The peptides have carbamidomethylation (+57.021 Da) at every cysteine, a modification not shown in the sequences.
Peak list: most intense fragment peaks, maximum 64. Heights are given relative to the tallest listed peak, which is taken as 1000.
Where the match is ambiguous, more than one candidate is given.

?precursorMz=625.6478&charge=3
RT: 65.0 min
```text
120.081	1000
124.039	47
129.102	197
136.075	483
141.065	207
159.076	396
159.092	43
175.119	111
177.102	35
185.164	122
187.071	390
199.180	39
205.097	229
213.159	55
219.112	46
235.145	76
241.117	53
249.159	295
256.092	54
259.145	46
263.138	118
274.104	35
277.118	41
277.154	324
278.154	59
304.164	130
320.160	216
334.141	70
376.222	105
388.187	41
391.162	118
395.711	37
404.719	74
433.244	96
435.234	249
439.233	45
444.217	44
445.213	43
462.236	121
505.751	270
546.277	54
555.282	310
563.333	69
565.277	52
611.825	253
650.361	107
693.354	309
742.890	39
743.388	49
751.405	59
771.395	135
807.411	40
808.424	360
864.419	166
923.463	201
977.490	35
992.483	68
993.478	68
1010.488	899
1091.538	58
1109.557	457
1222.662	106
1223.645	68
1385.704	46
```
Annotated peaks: none made
Possible identities: unassigned

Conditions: Enzyme used for proteolysis: trypsin. Analysis was carried out on Q Exactive HF.